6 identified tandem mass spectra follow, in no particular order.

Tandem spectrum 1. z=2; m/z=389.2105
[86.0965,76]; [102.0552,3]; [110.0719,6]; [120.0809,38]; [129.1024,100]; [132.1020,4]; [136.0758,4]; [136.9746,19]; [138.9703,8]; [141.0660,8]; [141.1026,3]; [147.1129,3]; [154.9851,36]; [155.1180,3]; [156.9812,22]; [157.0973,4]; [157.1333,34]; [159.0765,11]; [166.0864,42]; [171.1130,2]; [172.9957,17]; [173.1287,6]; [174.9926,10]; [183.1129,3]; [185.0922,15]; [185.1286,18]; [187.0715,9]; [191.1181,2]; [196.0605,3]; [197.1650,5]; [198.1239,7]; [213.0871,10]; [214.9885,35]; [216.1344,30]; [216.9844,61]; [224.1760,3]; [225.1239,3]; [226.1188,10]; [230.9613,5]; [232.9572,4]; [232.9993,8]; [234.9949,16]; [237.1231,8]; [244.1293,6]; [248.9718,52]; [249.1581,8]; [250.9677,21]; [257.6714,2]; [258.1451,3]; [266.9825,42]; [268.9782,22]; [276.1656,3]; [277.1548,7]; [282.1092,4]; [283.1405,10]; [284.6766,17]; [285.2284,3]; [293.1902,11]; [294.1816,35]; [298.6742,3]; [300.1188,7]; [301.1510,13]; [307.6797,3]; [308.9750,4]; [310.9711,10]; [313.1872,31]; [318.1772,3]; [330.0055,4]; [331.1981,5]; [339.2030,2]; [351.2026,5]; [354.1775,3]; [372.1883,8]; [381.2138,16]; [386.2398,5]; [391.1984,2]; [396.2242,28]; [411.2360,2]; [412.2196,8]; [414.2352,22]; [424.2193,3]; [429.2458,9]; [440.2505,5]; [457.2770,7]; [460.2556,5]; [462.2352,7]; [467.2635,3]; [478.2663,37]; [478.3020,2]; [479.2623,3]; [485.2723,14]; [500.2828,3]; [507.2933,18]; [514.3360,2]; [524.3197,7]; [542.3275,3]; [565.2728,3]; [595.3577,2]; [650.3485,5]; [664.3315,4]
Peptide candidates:
#1 IADPSKF (highly likely)
Elemental formula: C36H56N8O11
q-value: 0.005
Organism: Caenorhabditis elegans
Fragment annotation: imm. L/I at 86.0965, y1 at 166.0864, imm. F at 120.0809, y4 at 478.2663, y2 at 294.1816, a2 at 157.1333, int PSK at 313.1872, b2 at 185.1286, y3 at 381.2138, y2-NH3 at 277.1548, int DPS at 300.1188, y4-H2O at 460.2556, int DPS-H2O at 282.1092, y6 at 664.3315

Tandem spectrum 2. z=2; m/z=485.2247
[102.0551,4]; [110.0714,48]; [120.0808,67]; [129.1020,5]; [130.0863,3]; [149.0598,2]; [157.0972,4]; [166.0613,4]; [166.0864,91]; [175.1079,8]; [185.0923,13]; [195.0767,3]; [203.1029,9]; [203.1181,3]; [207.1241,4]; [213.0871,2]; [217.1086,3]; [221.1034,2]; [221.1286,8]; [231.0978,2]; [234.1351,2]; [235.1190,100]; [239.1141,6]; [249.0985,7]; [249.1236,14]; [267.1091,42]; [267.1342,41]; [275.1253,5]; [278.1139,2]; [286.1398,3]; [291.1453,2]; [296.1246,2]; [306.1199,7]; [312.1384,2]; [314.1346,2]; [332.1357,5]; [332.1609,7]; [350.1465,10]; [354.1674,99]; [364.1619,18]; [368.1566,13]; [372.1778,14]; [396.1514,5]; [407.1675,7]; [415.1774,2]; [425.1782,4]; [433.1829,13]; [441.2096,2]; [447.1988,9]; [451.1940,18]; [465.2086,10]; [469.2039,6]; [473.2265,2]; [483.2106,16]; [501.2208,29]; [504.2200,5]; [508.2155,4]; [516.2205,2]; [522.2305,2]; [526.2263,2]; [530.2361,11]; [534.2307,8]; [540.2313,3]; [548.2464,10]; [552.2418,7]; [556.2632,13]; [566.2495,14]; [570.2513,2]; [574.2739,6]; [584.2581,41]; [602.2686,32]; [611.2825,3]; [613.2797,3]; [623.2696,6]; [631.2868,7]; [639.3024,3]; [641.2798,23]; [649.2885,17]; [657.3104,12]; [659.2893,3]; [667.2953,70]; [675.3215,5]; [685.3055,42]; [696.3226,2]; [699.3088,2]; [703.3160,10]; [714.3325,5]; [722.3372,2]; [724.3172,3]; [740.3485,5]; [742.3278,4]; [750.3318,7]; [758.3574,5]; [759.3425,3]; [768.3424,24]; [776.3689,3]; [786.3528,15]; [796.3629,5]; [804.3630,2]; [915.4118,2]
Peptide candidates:
#1 HPHETTTF (highly likely)
Elemental formula: C43H60N12O14
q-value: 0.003
Organism: Caenorhabditis elegans
Fragment annotation: b2 at 235.1190, b3-H2O at 354.1674, y1 at 166.0864, imm. F at 120.0808, imm. H at 110.0714, int HE at 267.1091, b6-H2O at 685.3055, y2 at 267.1342, b5-H2O at 584.2581, b5 at 602.2686, b4 at 501.2208, int PHE at 364.1619, b4-H2O at 483.2106, b7-H2O at 786.3528, b3 at 372.1778, y2-H2O at 249.1236, int TT-H2O at 185.0923, int HET at 368.1566, int PHET at 465.2086, b6 at 703.3160, int HET-H2O at 350.1465, int TT at 203.1029, int TT-CO at 175.1079, int HE-H2O at 249.0985, int HE-CO at 239.1141, int HETT at 469.2039, a5 at 574.2739, a6 at 675.3215, a2 at 207.1241, imm. E at 102.0551, b2-H2O at 217.1086, a7 at 776.3689, b7 at 804.3630, int ET-H2O at 213.0871, a4 at 473.2265, int ET at 231.0978

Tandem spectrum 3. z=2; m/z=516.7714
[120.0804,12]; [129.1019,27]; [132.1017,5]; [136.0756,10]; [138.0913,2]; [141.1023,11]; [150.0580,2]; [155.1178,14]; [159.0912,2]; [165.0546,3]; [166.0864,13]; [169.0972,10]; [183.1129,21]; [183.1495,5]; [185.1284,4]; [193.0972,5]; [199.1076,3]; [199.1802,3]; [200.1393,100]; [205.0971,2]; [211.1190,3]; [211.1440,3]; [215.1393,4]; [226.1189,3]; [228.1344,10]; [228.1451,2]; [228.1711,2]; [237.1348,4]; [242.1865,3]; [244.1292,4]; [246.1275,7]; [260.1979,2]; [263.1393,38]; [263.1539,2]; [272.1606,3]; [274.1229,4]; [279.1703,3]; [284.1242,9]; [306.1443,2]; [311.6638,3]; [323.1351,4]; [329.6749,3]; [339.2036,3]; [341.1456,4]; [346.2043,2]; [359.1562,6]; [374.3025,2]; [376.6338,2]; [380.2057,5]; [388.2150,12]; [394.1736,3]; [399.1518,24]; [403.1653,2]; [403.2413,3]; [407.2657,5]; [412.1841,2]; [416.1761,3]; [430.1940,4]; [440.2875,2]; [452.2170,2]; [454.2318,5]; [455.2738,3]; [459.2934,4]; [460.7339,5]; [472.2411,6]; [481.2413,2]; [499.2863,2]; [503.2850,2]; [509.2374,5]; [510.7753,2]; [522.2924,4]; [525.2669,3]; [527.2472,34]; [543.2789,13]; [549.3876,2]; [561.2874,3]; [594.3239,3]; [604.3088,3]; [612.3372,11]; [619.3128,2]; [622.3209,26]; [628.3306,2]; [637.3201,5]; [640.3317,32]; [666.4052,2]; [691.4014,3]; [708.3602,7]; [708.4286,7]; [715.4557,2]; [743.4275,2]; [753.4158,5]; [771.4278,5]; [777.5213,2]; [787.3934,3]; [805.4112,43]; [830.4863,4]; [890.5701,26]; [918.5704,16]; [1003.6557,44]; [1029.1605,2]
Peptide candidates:
#1 NLPADDKLF (almost certain)
Elemental formula: C47H73N11O15
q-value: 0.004
Organism: Caenorhabditis elegans
Fragment annotation: a2 at 200.1393, y7 at 805.4112, int PADDK at 527.2472, int PADDKL at 640.3317, int PADD at 399.1518, y1 at 166.0864, imm. F at 120.0804, b2 at 228.1344, int PAD at 284.1242, y6 at 708.3602, int DDK at 359.1562, int DDKL at 472.2411, y3 at 407.2657, y5 at 637.3201, int ADDK at 430.1940, y4 at 522.2924, y7-H2O at 787.3934, y2 at 279.1703, y5-H2O at 619.3128

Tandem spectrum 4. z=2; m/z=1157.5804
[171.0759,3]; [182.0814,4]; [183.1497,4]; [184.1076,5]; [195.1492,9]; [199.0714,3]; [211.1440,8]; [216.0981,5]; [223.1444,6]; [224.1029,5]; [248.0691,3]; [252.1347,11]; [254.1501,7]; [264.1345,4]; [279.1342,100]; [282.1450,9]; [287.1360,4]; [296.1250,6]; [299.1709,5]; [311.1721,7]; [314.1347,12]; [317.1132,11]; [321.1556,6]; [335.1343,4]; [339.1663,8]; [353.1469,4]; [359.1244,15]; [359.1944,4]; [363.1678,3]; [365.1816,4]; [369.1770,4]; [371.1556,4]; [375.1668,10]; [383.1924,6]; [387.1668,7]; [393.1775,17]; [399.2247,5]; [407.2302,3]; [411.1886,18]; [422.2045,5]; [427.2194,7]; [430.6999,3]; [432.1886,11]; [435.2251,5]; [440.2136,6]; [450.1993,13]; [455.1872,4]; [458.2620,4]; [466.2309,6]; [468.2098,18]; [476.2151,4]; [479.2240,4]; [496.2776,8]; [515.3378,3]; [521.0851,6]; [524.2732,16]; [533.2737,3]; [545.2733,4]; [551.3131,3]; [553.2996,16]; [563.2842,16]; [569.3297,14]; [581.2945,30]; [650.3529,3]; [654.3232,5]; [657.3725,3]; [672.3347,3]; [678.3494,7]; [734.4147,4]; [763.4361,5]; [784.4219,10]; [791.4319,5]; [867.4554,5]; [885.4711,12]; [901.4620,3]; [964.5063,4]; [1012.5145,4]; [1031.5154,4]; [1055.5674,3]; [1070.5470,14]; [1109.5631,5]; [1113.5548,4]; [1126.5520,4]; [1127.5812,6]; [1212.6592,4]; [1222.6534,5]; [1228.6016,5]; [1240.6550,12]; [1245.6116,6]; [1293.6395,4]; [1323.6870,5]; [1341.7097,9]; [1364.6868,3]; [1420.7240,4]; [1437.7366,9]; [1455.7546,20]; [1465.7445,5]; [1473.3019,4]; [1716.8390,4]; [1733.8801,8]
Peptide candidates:
#1 GPPSELPITEKSQTGQGITNPY (almost certain)
Elemental formula: C101H160N26O36
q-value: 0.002
Organism: Caenorhabditis elegans
Fragment annotation: y2 at 279.1342, b6 at 581.2945, int PPSE at 411.1886, b5 at 468.2098, y3 at 393.1775, int PPSEL at 524.2732, b6-H2O at 563.2842, a6 at 553.2996, int PITEK at 569.3297, b5-H2O at 450.1993, int PSE at 314.1347, b3 at 252.1347, y3-H2O at 375.1668, int PPS at 282.1450, b4 at 339.1663, y16 at 1733.8801, b7 at 678.3494, int PSEL at 427.2194, a4 at 311.1721, a5 at 440.2136, b4-H2O at 321.1556, int PSE-H2O at 296.1250, a8 at 763.4361, b8 at 791.4319, b14 at 1465.7445, int QGI at 299.1709, int TEK at 359.1944, int QTG at 287.1360, y4-H2O at 476.2151, y12 at 1293.6395, int PPS-H2O at 264.1345, y16-NH3 at 1716.8390, y1 at 182.0814, a7 at 650.3529

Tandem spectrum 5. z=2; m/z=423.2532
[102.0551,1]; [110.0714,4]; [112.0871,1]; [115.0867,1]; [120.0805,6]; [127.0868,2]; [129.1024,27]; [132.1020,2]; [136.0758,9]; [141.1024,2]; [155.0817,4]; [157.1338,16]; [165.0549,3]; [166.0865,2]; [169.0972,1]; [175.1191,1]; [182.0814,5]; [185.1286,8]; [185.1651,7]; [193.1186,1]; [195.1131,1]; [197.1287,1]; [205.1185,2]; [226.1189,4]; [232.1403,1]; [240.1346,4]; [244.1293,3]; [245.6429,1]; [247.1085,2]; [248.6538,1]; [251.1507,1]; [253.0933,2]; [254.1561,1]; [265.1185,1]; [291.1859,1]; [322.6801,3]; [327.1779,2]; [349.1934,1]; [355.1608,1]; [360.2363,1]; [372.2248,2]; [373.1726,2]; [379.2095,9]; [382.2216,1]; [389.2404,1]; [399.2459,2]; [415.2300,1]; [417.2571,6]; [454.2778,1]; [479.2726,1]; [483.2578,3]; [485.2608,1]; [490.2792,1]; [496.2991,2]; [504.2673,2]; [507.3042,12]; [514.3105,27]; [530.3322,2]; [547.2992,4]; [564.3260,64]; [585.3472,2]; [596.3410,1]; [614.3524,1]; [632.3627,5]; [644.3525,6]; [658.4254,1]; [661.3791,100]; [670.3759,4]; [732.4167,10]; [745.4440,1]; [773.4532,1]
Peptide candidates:
#1 IAPGKGRF (highly likely)
Elemental formula: C39H64N12O9
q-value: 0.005
Organism: Caenorhabditis elegans
Fragment annotation: y6 at 661.3791, y5 at 564.3260, a2 at 157.1338, y4 at 507.3042, y7 at 732.4167, y3 at 379.2095, b2 at 185.1286, y6-NH3 at 644.3525, imm. F at 120.0805, y5-NH3 at 547.2992, int PG at 155.0817, int APG at 226.1189, y6-NH3^2 at 322.6801, int AP-CO at 141.1024, int PGKGR at 496.2991, int GKGR at 399.2459, int PG-CO at 127.0868, y1 at 166.0865, int AP at 169.0972, y4-NH3 at 490.2792, y4^2 at 254.1561, y4-NH3^2 at 245.6429, imm. R-NH3 at 112.0871

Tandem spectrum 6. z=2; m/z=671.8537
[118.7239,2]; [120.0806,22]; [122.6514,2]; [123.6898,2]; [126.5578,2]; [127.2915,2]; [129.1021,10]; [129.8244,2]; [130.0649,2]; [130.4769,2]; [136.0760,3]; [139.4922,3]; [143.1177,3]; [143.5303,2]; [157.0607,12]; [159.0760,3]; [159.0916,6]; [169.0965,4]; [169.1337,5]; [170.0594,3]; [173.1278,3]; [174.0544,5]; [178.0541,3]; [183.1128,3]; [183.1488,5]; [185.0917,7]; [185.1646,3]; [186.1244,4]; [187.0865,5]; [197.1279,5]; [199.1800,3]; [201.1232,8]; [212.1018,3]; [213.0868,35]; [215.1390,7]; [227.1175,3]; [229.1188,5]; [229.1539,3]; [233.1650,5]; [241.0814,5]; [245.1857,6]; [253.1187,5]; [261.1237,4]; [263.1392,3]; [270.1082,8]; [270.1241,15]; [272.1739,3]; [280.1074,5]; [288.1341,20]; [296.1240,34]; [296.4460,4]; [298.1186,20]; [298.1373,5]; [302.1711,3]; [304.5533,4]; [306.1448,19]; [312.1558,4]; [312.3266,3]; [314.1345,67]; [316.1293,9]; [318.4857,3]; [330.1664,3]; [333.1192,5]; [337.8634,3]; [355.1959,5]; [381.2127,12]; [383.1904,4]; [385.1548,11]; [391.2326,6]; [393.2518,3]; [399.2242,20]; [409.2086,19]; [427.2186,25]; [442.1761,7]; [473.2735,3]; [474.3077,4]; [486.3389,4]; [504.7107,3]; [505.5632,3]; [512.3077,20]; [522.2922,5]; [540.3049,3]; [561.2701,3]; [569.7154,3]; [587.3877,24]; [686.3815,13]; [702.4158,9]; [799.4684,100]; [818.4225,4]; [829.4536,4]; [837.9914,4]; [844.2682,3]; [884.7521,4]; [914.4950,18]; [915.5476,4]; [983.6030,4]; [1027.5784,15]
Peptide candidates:
#1 EWLDPDTVVRL (almost certain)
Elemental formula: C61H95N15O19
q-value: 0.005
Organism: Caenorhabditis elegans
Fragment annotation: y7 at 799.4684, int PDT at 314.1345, int PDT-H2O at 296.1240, y5 at 587.3877, b2-H2O at 298.1186, a2 at 288.1341, y8 at 914.4950, y9 at 1027.5784, y6 at 702.4158, b2 at 316.1293, y7-H2O^2 at 391.2326, imm. W at 159.0916, y4 at 486.3389

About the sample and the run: The origin of the sample is Caenorhabditis elegans. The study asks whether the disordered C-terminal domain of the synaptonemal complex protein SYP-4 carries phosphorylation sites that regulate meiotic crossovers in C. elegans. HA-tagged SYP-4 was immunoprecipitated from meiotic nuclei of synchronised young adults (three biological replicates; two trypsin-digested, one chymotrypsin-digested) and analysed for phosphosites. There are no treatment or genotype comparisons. Enzyme: chymotrypsin.